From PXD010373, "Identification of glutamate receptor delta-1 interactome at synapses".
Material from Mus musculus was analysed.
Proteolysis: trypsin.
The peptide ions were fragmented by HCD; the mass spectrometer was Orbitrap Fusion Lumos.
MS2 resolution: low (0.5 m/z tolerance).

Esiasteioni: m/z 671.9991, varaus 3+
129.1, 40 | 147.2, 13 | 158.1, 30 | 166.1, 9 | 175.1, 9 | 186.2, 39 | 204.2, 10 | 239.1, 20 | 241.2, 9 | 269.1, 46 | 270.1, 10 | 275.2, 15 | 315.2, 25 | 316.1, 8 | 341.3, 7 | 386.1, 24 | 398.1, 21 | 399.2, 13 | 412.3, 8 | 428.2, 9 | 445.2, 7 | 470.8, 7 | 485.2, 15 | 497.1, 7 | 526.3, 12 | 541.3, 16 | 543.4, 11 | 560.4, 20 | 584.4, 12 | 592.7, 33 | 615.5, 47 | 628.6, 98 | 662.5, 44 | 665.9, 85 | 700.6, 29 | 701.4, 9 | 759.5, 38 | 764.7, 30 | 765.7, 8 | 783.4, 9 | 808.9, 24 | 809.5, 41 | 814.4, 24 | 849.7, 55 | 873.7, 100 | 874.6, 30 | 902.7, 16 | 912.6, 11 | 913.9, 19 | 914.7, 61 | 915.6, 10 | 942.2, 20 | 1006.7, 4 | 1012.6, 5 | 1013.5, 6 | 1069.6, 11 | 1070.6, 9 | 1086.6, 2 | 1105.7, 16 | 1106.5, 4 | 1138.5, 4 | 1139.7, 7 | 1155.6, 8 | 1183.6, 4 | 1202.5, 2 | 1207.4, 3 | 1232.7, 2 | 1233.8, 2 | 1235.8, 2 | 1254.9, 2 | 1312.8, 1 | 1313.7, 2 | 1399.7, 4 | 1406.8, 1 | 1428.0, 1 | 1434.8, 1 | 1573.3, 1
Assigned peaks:
mz,ion
873.7,y14^2+
628.6,y15^3+
665.9,prec-H2O^3+
269.1,b2
759.5,y12^2+
158.1,y1-NH3
386.1,y9^3+
808.9,y13^2+
398.1,b3
942.2,y15^2+
584.4,b5
526.3,y4
912.6,y7
241.2,a2
175.1,y1
783.4,y6
1155.6,y9
497.1,b4
1138.5,y9-NH3
Plausible peptides: {"MHEVSFQDKEKEHLTR": "99%"}
Elemental formula: C86H136N26O28S | Monoisotopic mass: 2012.9738 Da | Error: +0.8 ppm | Explained intensity: 40% | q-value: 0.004 | Observed mass: 2012.975 Da | Order not shown by the fragments: F6-Q7, D8-K9, K11-E12, H13-T15